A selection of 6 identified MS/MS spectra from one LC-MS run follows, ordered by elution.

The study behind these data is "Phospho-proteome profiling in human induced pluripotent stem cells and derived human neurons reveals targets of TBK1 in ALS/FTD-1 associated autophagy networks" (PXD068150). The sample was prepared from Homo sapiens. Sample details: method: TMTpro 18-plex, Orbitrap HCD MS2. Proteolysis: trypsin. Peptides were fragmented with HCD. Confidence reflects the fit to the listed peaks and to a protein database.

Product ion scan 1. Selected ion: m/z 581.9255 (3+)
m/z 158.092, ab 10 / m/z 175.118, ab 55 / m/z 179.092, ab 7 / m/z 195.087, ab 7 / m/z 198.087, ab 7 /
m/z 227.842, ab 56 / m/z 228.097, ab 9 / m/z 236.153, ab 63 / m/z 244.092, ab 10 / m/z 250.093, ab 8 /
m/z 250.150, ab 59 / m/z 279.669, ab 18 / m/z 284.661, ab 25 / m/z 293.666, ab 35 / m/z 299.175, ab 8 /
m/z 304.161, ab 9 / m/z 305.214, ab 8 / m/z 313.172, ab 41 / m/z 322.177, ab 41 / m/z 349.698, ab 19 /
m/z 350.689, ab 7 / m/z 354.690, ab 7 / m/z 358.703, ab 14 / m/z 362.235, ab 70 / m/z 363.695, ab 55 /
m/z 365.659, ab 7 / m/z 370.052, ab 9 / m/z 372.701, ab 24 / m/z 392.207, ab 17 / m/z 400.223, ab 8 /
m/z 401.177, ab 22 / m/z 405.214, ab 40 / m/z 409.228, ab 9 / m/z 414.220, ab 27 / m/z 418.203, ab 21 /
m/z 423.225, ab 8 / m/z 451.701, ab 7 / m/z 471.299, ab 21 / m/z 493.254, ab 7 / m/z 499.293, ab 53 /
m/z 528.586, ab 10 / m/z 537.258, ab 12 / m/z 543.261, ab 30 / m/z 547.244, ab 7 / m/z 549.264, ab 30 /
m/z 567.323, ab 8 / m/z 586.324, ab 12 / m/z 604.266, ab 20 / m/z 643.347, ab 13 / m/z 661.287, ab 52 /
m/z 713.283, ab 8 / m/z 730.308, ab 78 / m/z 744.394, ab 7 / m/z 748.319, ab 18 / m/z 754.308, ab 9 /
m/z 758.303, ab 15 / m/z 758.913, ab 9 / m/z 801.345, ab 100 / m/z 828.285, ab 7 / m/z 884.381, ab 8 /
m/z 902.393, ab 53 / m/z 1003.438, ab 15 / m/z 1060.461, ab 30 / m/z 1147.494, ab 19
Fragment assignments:
* 175.118 = y1
* 304.161 = y2
* 418.203 = y3
* 547.244 = y4
* 604.266 = y5
* 661.287 = y6
* 828.285 = y7
* 362.235 = b1
* 499.293 = b2
* 250.150 = b2++
* 586.324 = b3
* 293.666 = b3++
* 643.347 = b4
* 322.177 = b4++
* 744.394 = b5
* 372.701 = b5++
* 423.225 = b6++
* 158.092 = y1-NH3
* 401.177 = y3-NH3
* 730.308 = y7-H3PO4
* 365.659 = y7-H3PO4++
* 801.345 = y8-H3PO4
* 902.393 = y9-H3PO4
* 451.701 = y9-H3PO4++
* 1003.438 = y10-H3PO4
* 1060.461 = y11-H3PO4
* 1147.494 = y12-H3PO4
* 284.661 = b3-H2O++
* 313.172 = b4-H2O++
* 363.695 = b5-H2O++
* 414.220 = b6-H2O++
* 493.254 = b8-H3PO4++
* 471.299 = a2
* 549.264 = precursor-H3PO4+++
* 244.092 = int(EN)
* 305.214 = whole tag
Putative peptide: (tmtpro)-GHSGTTAS(ph)GGENER
P(correct): 85%
Other contenders: (tmtpro)-GHSGTT(ph)ASGGENER, 15%
The doubt is over which residue is modified.
Intensity explained: 71%
Taxon: Homo sapiens

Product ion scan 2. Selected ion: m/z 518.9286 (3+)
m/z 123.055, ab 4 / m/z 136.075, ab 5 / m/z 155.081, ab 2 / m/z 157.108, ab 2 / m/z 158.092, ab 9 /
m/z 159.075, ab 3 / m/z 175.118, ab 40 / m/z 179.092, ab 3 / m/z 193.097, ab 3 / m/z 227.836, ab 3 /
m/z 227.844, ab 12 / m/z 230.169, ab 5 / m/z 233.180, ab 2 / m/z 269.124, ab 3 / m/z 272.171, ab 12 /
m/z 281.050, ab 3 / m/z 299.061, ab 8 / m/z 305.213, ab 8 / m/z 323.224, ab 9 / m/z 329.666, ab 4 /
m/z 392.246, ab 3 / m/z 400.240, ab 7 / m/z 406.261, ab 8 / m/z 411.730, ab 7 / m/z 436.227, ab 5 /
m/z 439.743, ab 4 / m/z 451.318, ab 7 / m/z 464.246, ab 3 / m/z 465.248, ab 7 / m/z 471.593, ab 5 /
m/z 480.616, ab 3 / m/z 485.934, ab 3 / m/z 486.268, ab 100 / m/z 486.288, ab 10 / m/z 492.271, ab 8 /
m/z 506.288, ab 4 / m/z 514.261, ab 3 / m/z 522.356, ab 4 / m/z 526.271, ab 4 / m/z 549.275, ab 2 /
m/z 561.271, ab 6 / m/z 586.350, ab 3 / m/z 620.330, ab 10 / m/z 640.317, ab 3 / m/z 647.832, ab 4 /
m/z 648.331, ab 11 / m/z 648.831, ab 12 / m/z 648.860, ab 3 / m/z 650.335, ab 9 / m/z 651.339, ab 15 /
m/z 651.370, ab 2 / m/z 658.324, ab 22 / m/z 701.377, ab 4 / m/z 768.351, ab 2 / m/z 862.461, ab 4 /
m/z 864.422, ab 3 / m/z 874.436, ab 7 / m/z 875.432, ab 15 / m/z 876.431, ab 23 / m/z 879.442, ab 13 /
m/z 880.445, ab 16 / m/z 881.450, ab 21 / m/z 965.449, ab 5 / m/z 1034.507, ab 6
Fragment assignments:
* 175.118 = y1
* 561.271 = y7
* 658.324 = y8
* 329.666 = y8++
* 436.227 = y10++
* 406.261 = b1
* 157.108 = y1-H2O
* 158.092 = y1-NH3
* 586.350 = b3-H3PO4
* 879.442 = b5-H2O
* 400.240 = b5-H3PO4++
* 486.268 = precursor-H3PO4+++
* 155.081 = int(PG)
* 159.075 = int(GT)
* 269.124 = int(PGGG)
* 305.213 = whole tag
Putative peptide: (tmtpro)-TPT(ph)GRPGGGGGTR
P(correct): 90%
Other contenders: (tmtpro)-T(ph)PTGRPGGGGGTR, 10%
The doubt is over which residue is modified.
Intensity explained: 42%
Taxon: Homo sapiens

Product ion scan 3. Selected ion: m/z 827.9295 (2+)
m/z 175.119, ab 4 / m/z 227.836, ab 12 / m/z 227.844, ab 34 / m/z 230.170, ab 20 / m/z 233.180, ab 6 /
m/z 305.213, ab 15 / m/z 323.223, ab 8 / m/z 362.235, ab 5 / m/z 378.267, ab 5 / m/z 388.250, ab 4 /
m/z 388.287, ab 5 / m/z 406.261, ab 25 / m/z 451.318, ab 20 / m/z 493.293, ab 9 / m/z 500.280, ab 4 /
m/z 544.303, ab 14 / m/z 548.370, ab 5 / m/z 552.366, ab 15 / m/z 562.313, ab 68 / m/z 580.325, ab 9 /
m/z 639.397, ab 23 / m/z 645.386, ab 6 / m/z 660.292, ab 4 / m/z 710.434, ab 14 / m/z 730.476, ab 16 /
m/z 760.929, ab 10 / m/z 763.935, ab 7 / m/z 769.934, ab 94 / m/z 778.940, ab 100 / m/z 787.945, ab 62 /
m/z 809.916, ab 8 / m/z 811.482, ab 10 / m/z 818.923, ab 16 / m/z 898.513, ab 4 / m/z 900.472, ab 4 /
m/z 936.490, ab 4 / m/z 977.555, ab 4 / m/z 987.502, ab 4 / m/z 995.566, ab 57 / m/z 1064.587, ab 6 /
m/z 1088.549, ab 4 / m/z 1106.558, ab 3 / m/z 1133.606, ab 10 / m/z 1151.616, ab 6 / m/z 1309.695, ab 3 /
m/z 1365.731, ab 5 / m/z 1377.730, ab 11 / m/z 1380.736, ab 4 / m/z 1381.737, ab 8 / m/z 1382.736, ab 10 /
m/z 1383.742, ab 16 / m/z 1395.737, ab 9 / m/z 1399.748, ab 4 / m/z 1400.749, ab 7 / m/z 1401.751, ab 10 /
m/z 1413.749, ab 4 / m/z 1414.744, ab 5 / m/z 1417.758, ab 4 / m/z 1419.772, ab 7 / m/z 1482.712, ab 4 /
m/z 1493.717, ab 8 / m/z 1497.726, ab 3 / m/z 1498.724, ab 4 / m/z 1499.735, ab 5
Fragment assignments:
* 451.318 = y1
* 552.366 = y2
* 639.397 = y3
* 710.434 = y4
* 811.482 = y5
* 898.513 = y6
* 995.566 = y7
* 406.261 = b1
* 493.293 = b2
* 660.292 = b3
* 977.555 = y7-H2O
* 1064.587 = y8-H3PO4
* 1151.616 = y9-H3PO4
* 562.313 = b3-H3PO4
* 1106.558 = b9-H3PO4
* 378.267 = a1
* 778.940 = precursor-H3PO4++
* 818.923 = precursor-H2O++
* 305.213 = whole tag
Putative peptide: (tmtpro)-TSS(ph)PSTASTK(tmtpro)
P(correct): 99%
Intensity explained: 45%
Taxon: Homo sapiens

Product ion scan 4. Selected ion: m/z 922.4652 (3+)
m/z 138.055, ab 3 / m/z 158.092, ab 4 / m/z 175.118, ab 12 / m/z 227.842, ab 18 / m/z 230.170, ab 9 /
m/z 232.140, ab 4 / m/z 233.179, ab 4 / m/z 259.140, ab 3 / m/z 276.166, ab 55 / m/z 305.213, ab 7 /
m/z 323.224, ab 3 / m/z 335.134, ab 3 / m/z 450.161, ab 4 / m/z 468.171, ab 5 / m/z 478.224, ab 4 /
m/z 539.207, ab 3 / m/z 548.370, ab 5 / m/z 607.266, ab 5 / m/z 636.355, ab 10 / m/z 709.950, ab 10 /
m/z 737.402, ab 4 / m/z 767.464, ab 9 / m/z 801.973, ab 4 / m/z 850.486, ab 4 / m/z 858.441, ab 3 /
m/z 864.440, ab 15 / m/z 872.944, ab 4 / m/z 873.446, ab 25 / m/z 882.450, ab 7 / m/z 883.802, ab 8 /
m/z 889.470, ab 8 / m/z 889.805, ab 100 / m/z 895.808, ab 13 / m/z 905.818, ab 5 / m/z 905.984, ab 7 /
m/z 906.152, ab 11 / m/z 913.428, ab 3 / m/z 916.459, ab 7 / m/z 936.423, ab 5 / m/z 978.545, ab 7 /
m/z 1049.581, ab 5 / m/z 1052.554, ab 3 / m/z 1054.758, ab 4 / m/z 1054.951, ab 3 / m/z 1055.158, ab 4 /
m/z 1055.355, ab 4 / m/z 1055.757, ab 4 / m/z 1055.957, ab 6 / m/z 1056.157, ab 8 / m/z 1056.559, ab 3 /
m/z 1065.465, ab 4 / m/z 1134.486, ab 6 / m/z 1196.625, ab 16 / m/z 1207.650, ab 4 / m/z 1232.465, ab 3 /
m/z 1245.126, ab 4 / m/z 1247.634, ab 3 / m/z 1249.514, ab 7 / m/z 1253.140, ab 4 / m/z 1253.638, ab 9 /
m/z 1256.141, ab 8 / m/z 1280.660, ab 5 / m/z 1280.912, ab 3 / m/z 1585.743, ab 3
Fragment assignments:
* 175.118 = y1
* 276.166 = y2
* 478.224 = y4
* 607.266 = y5
* 936.423 = y8
* 1065.465 = y9
* 1232.465 = y10
* 709.950 = b7++
* 767.464 = b8++
* 158.092 = y1-NH3
* 259.140 = y2-NH3
* 1134.486 = y10-H3PO4
* 1249.514 = y11-H3PO4
* 801.973 = b9-H3PO4++
* 1196.625 = b16-H3PO4++
* 889.805 = precursor-H3PO4+++
* 916.459 = precursor-H2O+++
* 305.213 = whole tag
Putative peptide: (tmtpro)-K(tmtpro)LRPISDDS(ph)ESIEESDTR
P(correct): 90%
Intensity explained: 48%
Taxon: Homo sapiens

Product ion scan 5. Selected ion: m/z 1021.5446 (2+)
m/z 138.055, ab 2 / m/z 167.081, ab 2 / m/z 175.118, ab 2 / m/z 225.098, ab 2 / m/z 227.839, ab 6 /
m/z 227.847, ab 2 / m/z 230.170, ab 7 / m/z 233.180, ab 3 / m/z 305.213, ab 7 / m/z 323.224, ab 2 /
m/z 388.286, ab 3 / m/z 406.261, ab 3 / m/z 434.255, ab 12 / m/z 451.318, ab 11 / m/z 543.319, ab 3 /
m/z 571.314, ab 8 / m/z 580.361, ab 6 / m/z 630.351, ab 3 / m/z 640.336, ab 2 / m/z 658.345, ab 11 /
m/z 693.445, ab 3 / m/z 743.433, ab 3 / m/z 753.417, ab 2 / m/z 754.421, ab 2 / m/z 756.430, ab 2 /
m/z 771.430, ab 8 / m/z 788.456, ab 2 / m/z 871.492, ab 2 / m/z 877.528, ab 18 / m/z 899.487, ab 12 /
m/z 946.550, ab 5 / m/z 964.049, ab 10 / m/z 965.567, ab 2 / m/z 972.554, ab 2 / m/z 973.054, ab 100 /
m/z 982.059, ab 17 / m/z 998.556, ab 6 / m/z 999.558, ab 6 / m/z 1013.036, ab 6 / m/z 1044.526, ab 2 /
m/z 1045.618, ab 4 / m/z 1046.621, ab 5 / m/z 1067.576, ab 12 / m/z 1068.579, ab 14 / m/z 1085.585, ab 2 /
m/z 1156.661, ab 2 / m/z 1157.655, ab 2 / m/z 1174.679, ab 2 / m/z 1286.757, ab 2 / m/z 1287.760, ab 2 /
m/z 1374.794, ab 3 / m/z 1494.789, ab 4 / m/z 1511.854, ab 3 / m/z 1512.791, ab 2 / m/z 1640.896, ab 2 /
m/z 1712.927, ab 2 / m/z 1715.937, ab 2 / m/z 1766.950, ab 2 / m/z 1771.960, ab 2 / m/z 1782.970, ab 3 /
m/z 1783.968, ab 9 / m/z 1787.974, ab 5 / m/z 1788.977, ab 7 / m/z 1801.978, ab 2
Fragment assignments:
* 451.318 = y1
* 580.361 = y2
* 693.445 = y3
* 877.528 = y5
* 1044.526 = y6
* 434.255 = b1
* 571.314 = b2
* 658.345 = b3
* 771.430 = b4
* 899.487 = b5
* 998.556 = b6
* 946.550 = y6-H3PO4
* 1045.618 = y7-H3PO4
* 1286.757 = y9-H3PO4
* 640.336 = b3-H2O
* 753.417 = b4-H2O
* 1067.576 = b7-H3PO4
* 406.261 = a1
* 543.319 = a2
* 630.351 = a3
* 743.433 = a4
* 871.492 = a5
* 972.554 = precursor-H3PO4++
* 1013.036 = precursor-NH3++
* 305.213 = whole tag
* 999.558 = b6 iso1
* 1046.621 = y7-H3PO4 iso1
* 1068.579 = b7-H3PO4 iso1
* 1287.760 = y9-H3PO4 iso1
Putative peptide: (tmtpro)-EHSLQVS(ph)PSLEK(tmtpro)
P(correct): 98%
Intensity explained: 45%
Taxon: Homo sapiens

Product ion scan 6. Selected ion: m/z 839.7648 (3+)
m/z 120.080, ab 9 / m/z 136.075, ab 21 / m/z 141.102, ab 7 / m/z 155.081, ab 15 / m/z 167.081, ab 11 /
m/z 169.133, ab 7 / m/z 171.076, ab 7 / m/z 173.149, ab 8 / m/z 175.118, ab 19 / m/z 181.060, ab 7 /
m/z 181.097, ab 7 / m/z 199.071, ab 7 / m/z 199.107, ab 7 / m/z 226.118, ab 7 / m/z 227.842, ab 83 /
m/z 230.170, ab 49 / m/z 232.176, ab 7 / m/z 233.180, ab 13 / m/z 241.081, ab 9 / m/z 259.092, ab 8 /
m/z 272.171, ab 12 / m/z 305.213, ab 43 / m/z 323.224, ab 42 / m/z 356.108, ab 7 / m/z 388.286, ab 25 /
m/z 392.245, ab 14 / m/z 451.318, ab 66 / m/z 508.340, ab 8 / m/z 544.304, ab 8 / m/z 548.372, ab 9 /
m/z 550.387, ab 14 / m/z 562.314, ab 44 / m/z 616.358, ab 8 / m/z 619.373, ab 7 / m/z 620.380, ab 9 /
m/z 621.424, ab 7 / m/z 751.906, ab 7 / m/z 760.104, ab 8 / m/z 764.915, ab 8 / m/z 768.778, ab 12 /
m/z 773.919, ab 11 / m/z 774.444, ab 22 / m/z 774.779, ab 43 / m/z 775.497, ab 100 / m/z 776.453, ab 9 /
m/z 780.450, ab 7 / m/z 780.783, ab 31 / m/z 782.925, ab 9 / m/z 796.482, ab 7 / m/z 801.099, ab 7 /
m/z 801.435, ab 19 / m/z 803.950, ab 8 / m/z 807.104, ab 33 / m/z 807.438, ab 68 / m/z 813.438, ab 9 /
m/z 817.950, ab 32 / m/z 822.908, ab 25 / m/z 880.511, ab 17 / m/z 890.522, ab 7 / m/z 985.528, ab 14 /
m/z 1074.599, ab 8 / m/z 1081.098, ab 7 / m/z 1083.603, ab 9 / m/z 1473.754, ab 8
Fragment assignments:
* 451.318 = y1
* 550.387 = y2
* 621.424 = y3
* 775.497 = y5
* 890.522 = y6
* 392.245 = b1
* 880.511 = y12-H3PO4++
* 562.314 = b3-H3PO4
* 822.908 = b10-H3PO4++
* 807.104 = precursor-H3PO4+++
* 226.118 = int(PGA)
* 619.373 = int(K(tmtpro)AD)
* 305.213 = whole tag
* 807.438 = precursor-H3PO4+++ iso1
Putative peptide: (tmtpro)-STS(ph)PAS(ph)EK(tmtpro)ADPGAVK(tmtpro)
P(correct): 90%
Other contenders: (tmtpro)-ST(ph)SPAS(ph)EK(tmtpro)ADPGAVK(tmtpro), 5%
The doubt is over which residue is modified.
Intensity explained: 39%
Taxon: Homo sapiens